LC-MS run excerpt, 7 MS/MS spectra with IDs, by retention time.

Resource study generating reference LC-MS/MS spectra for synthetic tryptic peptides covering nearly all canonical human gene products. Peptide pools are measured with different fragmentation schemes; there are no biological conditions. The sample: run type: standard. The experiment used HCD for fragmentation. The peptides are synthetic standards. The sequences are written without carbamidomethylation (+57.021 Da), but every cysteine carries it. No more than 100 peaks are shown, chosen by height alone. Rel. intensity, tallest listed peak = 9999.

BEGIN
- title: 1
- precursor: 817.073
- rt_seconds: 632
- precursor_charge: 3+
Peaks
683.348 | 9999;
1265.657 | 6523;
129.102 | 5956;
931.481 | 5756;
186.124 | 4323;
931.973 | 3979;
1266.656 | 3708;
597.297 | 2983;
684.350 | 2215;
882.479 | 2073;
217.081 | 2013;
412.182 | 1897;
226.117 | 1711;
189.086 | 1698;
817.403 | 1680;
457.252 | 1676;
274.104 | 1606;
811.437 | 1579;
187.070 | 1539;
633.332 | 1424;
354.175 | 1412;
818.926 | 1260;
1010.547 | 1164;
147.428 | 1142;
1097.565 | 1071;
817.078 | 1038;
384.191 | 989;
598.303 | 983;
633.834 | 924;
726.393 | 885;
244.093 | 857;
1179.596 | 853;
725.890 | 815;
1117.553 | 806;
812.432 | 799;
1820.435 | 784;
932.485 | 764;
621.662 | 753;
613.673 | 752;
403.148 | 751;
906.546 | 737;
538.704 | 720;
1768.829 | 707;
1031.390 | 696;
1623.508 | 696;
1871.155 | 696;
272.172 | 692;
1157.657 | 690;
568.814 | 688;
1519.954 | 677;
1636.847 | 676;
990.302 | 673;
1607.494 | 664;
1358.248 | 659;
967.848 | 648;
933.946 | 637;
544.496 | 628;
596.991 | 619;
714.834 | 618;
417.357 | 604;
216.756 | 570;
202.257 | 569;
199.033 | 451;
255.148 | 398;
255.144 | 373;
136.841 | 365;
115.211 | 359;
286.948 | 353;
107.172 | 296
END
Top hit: SEGEGKPQGEGKPASQAKPEGQPR 0.99
Measured neutral mass: 2448.197 Da
Marked peaks:
186.12 internal-GK
187.07 internal-EG
189.09 a2+
217.08 b2+
226.12 internal-PQ
244.09 internal-GEG
255.14 y2-NH3+
272.17 y2+
274.10 b3+
384.19 internal-PASQ
403.15 b4+
412.18 internal-PQGE
457.25 y4+
597.30 internal-PQGEGK
598.30 internal-PQGEGK isotope
633.33 y12++
633.83 y12++ isotope
683.35 y6+
684.35 y6+ isotope
725.89 y14++
726.39 y14++ isotope
811.44 y7+
817.08 parent+++
818.93 y16++
882.48 y8+
931.48 y18++
1010.55 y9+
1097.57 y10+
1265.66 y12+
1266.66 y12+ isotope
1636.85 y16+

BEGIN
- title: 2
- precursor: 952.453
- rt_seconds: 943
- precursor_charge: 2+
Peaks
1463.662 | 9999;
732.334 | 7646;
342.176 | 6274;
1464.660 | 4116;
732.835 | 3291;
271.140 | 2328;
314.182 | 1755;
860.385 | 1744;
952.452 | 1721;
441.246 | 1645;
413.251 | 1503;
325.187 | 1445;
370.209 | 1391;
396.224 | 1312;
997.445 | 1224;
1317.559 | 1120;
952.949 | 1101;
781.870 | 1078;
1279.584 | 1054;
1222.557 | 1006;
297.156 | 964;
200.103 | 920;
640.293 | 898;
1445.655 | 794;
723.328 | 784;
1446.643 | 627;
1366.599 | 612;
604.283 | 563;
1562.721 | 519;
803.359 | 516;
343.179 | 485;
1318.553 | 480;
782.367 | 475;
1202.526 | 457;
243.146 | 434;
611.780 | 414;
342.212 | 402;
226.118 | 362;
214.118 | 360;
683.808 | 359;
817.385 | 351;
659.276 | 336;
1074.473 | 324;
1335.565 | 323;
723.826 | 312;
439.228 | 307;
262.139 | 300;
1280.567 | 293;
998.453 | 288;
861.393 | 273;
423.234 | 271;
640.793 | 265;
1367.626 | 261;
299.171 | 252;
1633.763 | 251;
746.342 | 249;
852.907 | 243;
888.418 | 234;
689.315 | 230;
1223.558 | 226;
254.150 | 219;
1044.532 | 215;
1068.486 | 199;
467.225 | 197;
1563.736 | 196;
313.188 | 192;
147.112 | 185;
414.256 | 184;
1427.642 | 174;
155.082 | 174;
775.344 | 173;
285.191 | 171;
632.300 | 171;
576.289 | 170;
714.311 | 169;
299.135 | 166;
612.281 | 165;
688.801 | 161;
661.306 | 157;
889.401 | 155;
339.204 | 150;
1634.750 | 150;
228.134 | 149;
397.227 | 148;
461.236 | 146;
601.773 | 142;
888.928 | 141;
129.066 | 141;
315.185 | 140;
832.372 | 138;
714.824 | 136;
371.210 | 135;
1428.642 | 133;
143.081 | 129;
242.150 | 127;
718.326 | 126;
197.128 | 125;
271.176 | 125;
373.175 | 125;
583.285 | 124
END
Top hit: GAAAAVPSGPGAHGGGGGGGAQDK 0.99
Measured neutral mass: 1902.891 Da
Marked peaks:
129.07 b2+
143.08 internal-AA
147.11 y1+
155.08 internal-GP
197.13 internal-VP
200.10 b3+
214.12 internal-AAA
226.12 internal-PGA
242.15 internal-AAV
243.15 a4+
262.14 y2+
271.14 b4+
299.14 internal-SGPG
313.19 internal-AAAV
314.18 a5+
315.19 a5+ isotope
339.20 internal-AAVP
342.18 b5+
343.18 b5+ isotope
373.18 y3-NH3+
413.25 a6+
414.26 a6+ isotope
423.23 b6-H2O+
441.25 b6+
461.24 y4+
467.23 internal-PSGPGA
611.78 y15++
612.28 y15++ isotope
632.30 y7+
640.29 y16++
640.79 y16++ isotope
683.81 y17++
689.32 y8+
723.33 y18-H2O++
723.83 y18-H2O++ isotope
732.33 y18++
732.84 y18++ isotope
746.34 y9+
781.87 y19++
782.37 y19++ isotope
803.36 y10+
817.39 y20++
852.91 y21++
860.39 y11+
861.39 y11+ isotope
888.42 y22++
952.45 parent++
952.95 parent++ isotope
997.45 y12+
998.45 y12+ isotope
1044.53 b13+
1068.49 y13+
1222.56 y15+
1223.56 y15+ isotope
1279.58 y16+
1366.60 y17+
1445.66 y18-H2O+
1463.66 y18+
1464.66 y18+ isotope
1562.72 y19+
1563.74 y19+ isotope
1633.76 y20+

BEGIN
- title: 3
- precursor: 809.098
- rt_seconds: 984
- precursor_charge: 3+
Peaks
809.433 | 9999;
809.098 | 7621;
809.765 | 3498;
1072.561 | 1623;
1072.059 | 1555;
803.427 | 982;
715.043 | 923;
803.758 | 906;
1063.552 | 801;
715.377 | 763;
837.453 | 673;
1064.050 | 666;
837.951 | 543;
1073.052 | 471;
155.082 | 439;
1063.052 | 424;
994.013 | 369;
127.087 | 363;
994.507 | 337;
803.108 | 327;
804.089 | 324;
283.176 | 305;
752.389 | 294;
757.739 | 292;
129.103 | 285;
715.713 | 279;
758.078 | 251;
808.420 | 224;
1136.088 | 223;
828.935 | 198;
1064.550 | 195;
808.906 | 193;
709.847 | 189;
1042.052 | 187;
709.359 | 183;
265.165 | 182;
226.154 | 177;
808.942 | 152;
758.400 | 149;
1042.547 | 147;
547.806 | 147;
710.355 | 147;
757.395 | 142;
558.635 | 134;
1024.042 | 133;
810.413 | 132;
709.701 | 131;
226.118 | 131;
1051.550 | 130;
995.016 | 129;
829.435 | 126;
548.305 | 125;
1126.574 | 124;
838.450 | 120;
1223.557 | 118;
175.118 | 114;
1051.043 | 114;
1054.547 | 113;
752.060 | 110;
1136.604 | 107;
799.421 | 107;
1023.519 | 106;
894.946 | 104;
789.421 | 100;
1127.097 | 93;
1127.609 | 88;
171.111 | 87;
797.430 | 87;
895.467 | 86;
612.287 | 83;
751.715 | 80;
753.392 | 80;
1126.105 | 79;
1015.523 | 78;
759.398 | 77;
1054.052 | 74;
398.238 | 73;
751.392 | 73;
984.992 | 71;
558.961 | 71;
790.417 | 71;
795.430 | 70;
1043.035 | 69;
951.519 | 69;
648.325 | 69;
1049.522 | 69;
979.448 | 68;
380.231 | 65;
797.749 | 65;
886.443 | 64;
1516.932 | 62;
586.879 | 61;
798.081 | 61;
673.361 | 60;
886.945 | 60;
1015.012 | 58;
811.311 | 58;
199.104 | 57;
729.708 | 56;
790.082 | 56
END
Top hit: GPKPGSLDSHAAGRPPARPSVSQR 0.90
Measured neutral mass: 2424.272 Da
Marked peaks:
127.09 a2+
155.08 b2+
175.12 y1+
226.15 internal-PK
265.17 b3-H2O+
283.18 b3+
380.23 b4+
547.81 y10++
548.31 y10++ isotope
673.36 y6+
715.04 y21+++
715.38 y21+++ isotope
715.71 y21+++ 2nd isotope
752.39 b8+
753.39 b8+ isotope
757.74 y22+++
758.08 y22+++ isotope
803.11 parent-H2O+++
803.43 parent-NH3+++
803.76 parent-NH3+++ isotope
804.09 parent-NH3+++ 2nd isotope
809.10 parent+++
809.43 parent+++ isotope
809.77 parent+++ 2nd isotope
828.94 y16-NH3++
829.44 y16-NH3++ isotope
837.45 y16++
837.95 y16++ isotope
838.45 y16++ 2nd isotope
886.44 y17-NH3++
886.95 y17-NH3++ isotope
894.95 y17++
951.52 y18++
1015.01 y20-NH3++
1023.52 y20++
1063.05 y21-H2O++
1063.55 y21-NH3++
1064.05 y21-NH3++ isotope
1064.55 y21-NH3++ 2nd isotope
1072.06 y21++
1072.56 y21++ isotope
1126.11 b23++
1127.10 y22-H2O++
1136.09 y22++

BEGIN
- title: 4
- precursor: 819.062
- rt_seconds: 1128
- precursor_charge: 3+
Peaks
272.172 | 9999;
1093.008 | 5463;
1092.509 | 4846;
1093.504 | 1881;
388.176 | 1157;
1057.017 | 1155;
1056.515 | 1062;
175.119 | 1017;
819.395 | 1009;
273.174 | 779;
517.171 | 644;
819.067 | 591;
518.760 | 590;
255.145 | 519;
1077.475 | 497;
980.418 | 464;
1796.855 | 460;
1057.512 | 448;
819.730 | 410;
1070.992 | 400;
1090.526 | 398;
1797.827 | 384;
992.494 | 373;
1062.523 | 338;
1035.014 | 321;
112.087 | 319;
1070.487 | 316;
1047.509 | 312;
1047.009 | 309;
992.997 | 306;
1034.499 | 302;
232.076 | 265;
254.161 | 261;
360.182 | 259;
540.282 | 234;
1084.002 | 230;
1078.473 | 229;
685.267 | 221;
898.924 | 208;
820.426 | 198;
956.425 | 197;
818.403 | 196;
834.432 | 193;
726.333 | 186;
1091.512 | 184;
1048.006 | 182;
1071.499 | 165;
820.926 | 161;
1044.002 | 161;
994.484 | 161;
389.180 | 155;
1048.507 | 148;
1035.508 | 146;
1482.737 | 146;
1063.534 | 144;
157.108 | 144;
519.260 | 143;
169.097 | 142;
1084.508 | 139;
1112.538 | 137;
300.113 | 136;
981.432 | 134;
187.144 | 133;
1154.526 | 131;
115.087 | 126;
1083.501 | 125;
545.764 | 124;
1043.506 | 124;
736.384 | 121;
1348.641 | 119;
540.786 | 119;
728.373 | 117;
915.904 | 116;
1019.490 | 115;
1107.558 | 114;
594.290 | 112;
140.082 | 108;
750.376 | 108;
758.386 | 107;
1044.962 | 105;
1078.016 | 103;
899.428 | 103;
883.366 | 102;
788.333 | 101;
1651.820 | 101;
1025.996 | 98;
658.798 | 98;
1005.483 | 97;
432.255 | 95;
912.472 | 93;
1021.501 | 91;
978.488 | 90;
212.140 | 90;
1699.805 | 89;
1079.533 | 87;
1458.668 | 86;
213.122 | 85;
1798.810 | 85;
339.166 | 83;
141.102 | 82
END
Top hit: ACRPPGSPGRAPPPTPAPSGCDPR 0.90
Measured neutral mass: 2454.164 Da
Marked peaks:
112.09 R-NH3 immonium
141.10 internal-AP-CO
157.11 y1-H2O+
169.10 internal-AP
175.12 y1+
232.08 b2+
254.16 y2-H2O+
255.15 y2-NH3+
272.17 y2+
273.17 y2+ isotope
339.17 internal-PPGS
360.18 a3+
388.18 b3+
389.18 b3+ isotope
517.17 internal-PSGCD
518.76 b10++
519.26 b10++ isotope
545.76 b11-NH3++
594.29 b12-NH3++
726.33 b7+
750.38 b15++
788.33 y7+
819.07 parent+++
819.40 parent+++ isotope
819.73 parent+++ 2nd isotope
834.43 b17++
956.43 y9+
1019.49 b10-NH3+
1026.00 b21-H2O++
1034.50 y21++
1083.50 b22-H2O++
1084.00 b22-NH3++
1084.51 b22-NH3++ isotope
1090.53 b11-NH3+
1092.51 b22++
1093.01 b22++ isotope
1093.50 b22++ 2nd isotope
1107.56 b11+
1112.54 y22++
1154.53 y11+
1348.64 y13+
1482.74 b15-NH3+

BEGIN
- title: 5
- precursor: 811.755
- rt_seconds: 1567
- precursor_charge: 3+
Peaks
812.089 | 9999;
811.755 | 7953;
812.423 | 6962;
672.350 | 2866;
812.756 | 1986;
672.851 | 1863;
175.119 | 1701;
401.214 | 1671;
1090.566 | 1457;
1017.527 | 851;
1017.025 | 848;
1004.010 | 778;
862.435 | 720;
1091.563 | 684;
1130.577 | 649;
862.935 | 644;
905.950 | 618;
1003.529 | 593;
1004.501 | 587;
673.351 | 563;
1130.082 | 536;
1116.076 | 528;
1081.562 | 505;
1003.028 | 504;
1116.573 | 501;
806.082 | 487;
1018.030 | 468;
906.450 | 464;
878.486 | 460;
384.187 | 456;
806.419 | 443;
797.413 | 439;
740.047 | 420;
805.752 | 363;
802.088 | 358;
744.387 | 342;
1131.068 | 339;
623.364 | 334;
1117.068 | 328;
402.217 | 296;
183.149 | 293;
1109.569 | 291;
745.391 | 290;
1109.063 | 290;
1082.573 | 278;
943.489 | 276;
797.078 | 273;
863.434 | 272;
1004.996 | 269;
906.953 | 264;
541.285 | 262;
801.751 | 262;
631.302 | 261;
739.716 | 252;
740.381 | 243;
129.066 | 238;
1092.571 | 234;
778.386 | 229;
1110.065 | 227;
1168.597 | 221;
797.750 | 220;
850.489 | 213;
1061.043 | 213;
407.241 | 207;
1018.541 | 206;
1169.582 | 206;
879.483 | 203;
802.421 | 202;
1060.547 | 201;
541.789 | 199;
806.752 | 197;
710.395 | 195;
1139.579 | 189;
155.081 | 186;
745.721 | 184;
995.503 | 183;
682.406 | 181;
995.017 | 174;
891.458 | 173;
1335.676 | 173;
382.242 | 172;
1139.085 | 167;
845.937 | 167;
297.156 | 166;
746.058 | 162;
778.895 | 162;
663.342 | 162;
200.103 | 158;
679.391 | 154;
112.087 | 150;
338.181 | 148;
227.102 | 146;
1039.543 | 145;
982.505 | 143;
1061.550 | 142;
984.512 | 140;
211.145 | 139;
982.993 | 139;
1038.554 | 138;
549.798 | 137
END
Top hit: AGAPLGRSPAPDSASPTRLTEPER 0.99
Measured neutral mass: 2432.243 Da
Marked peaks:
112.09 R-NH3 immonium
129.07 b2+
175.12 y1+
183.15 internal-PL-CO
200.10 b3+
211.15 internal-PL
227.10 internal-EP
297.16 b4+
384.19 y3-NH3+
401.21 y3+
402.22 y3+ isotope
541.29 y9-NH3++
541.79 y9-NH3++ isotope
549.80 y9++
623.36 b7+
631.30 y5+
663.34 y12-H2O++
672.35 y12++
672.85 y12++ isotope
673.35 y12++ 2nd isotope
710.40 b8+
744.39 y6+
745.39 y21+++
745.72 y21+++ isotope
746.06 y21+++ 2nd isotope
778.39 y14++
778.90 y14++ isotope
805.75 parent-H2O+++
806.08 parent-H2O+++ isotope
806.42 parent-H2O+++ 2nd isotope
806.75 parent-H2O+++ 3rd isotope
811.76 parent+++
812.09 parent+++ isotope
812.42 parent+++ 2nd isotope
812.76 parent+++ 3rd isotope
850.49 a10+
862.44 y16++
862.94 y16++ isotope
863.43 y16++ 2nd isotope
878.49 b10+
879.48 b10+ isotope
905.95 y17++
906.45 y17++ isotope
906.95 y17++ 2nd isotope
984.51 y8-NH3+
1017.03 b21++
1017.53 b21++ isotope
1018.03 b21++ 2nd isotope
1060.55 y20-NH3++
1061.04 y20-NH3++ isotope
1061.55 y20-NH3++ 2nd isotope
1081.56 y9-NH3+
1082.57 y9-NH3+ isotope
1090.57 b12+
1091.56 b12+ isotope
1092.57 b12+ 2nd isotope
1109.06 y21-NH3++
1109.57 y21-NH3++ isotope
1110.07 y21-NH3++ 2nd isotope
1130.08 b23++
1130.58 b23++ isotope
1168.60 y10-NH3+
1335.68 b15+

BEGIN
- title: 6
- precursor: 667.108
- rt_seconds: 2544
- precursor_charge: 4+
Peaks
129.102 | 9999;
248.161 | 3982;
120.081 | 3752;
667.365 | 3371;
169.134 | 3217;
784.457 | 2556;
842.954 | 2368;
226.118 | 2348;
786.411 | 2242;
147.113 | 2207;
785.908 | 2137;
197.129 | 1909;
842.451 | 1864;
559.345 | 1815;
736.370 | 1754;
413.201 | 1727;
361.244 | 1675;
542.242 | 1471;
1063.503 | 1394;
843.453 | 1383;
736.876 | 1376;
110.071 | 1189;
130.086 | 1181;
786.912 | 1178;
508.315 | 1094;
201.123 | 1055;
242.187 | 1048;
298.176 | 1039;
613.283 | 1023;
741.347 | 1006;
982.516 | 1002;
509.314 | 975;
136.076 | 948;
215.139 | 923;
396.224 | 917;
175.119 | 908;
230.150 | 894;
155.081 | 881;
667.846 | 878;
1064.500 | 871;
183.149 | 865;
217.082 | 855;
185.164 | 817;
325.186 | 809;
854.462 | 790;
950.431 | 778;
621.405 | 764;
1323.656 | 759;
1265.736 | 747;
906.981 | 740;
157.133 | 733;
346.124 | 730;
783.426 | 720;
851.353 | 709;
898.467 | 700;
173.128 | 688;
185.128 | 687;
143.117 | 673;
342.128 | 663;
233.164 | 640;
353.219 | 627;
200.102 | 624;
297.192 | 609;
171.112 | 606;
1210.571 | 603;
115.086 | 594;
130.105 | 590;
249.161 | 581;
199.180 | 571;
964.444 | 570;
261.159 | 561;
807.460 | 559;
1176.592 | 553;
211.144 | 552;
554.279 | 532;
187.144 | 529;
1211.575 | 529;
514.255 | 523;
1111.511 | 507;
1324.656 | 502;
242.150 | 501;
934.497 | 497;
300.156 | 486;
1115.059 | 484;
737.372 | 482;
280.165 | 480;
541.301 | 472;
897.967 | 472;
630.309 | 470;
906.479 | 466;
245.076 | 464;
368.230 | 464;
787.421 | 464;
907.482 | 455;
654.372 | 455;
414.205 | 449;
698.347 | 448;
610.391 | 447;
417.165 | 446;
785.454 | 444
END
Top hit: IKPVTDEAQLVYRDETGELFLTK 0.99
Measured neutral mass: 2664.403 Da
Marked peaks:
120.08 F immonium
129.10 y1-H2O+
130.09 y1-NH3+
130.11 y1-H2O+ isotope
136.08 Y immonium
147.11 y1+
211.14 b4-NH3++
230.15 y2-H2O+
242.19 b2+
248.16 y2+
249.16 y2+ isotope
280.17 internal-PVT-H2O
298.18 internal-PVT
300.16 internal-GEL
346.12 internal-TDE
361.24 y3+
413.20 internal-PVTD
414.21 internal-PVTD isotope
417.17 internal-TDEA
508.32 y4+
542.24 internal-PVTDE
613.28 internal-PVTDEA
736.37 y12++
736.88 y12++ isotope
737.37 y12++ 2nd isotope
783.43 b7+
785.91 y13++
786.41 y13++ isotope
786.91 y13++ 2nd isotope
787.42 y13++ 3rd isotope
807.46 y7+
842.45 y14++
842.95 y14++ isotope
843.45 y14++ 2nd isotope
854.46 b8+
897.97 y15-NH3++
898.47 y15-NH3++ isotope
906.48 y15++
906.98 y15++ isotope
907.48 y15++ 2nd isotope
982.52 b9+

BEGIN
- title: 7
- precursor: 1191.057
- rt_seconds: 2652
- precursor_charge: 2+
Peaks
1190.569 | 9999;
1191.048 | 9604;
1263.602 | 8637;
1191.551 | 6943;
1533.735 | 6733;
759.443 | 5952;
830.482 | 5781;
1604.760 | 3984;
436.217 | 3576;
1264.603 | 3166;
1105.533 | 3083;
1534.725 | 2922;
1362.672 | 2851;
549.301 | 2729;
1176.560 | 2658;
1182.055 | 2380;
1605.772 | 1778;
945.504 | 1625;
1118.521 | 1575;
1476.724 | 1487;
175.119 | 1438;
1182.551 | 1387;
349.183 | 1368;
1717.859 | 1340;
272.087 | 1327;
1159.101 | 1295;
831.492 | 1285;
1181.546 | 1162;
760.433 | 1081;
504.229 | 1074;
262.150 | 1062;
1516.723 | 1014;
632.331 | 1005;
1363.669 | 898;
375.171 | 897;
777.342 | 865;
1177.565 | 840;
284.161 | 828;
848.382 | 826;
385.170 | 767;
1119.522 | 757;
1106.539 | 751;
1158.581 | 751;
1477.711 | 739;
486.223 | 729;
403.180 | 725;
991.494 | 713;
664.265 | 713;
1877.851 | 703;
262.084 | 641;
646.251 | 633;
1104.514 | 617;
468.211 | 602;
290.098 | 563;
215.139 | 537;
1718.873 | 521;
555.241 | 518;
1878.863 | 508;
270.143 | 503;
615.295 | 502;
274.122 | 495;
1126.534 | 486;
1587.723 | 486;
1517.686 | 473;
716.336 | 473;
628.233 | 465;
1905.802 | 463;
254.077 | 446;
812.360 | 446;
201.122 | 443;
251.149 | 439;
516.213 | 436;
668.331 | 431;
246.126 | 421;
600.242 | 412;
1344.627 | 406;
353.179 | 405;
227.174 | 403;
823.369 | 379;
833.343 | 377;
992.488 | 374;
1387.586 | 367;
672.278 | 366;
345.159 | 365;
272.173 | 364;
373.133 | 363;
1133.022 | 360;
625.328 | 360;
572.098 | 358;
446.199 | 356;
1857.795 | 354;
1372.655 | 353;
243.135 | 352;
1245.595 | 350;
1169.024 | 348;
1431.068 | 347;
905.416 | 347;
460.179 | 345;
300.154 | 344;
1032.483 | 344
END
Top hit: DSSLTCLAGNVSACDAPILSSSR 0.99
Measured neutral mass: 2380.099 Da
Marked peaks:
175.12 y1+
201.12 internal-SL
215.14 internal-LT
227.17 internal-IL
246.13 internal-CL-CO
262.08 internal-TC
262.15 y2+
272.09 b3-H2O+
274.12 internal-CL
290.10 b3+
345.16 internal-CLA
349.18 y3+
375.17 internal-LTC
385.17 b4-H2O+
403.18 b4+
436.22 y4+
486.22 b5-H2O+
504.23 b5+
549.30 y5+
646.25 b6-H2O+
664.27 b6+
759.44 y7+
777.34 b7+
830.48 y8+
831.49 y8+ isotope
848.38 b8+
905.42 b9+
945.50 y9+
1105.53 y10+
1106.54 y10+ isotope
1118.52 b11+
1119.52 b11+ isotope
1158.58 y11-H2O+
1176.56 y11+
1177.57 y11+ isotope
1182.06 parent-H2O++
1182.55 parent-H2O++ isotope
1245.60 y12-H2O+
1263.60 y12+
1264.60 y12+ isotope
1362.67 y13+
1363.67 y13+ isotope
1476.72 y14+
1516.72 y15-NH3+
1533.74 y15+
1587.72 y16-NH3+
1604.76 y16+
1605.77 y16+ isotope
1717.86 y17+
1718.87 y17+ isotope
1877.85 y18+
1878.86 y18+ isotope